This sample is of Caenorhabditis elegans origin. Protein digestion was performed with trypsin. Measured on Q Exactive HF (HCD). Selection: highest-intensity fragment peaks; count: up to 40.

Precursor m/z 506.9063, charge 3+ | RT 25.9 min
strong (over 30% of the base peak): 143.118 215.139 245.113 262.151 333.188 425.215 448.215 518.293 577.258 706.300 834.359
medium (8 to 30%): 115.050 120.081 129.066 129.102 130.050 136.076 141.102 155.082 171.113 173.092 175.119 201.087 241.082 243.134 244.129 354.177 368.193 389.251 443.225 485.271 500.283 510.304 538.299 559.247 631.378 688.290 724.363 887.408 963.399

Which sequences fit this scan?
EAK[GG]IEGAEEDASR (very strong)

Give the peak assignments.
int. GA at 129.066, a2 at 173.092, y1 at 175.119, b2 at 201.087, int. IE-CO at 215.139, int. IE at 243.134, y2 at 262.151, y3 at 333.188, b3-H2O at 425.215, b3 at 443.225, y4 at 448.215, int. K[GG]IE at 485.271, b4-H2O at 538.299, y5-H2O at 559.247, y5 at 577.258, y6-H2O at 688.290, y6 at 706.300, b6-H2O at 724.363, y8 at 834.359, y9 at 963.399

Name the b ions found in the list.
b2 and b3.

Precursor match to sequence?
Since the calculated m/z is 506.9059, the error works out to +0.8 ppm.

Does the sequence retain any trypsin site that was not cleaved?
There are none.